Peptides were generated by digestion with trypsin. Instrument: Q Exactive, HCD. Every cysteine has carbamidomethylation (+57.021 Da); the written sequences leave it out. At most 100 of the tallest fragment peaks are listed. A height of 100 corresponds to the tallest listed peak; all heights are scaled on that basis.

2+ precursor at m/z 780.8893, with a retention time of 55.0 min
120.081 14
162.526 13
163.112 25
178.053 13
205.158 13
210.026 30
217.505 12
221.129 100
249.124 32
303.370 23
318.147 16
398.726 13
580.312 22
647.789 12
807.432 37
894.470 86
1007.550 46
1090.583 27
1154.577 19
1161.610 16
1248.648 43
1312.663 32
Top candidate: TFSAM(+15.99)LSNLLYER, 0.99
Modifications: oxidation on M5; Elemental formula: C69H109N17O22S; Order taken from the database: T1-F2, S3-A4, N8-L9, L10-R13
Fragment ions:
- 221.129: a2
- 894.470: y7
- 1007.550: y8
- 807.432: y6
- 1312.663: y11
- 249.124: b2
- 1090.583: y9-CH4SO
- 580.312: y4
- 1154.577: y9
- 318.147: b3-H2O
- 120.081: immonium F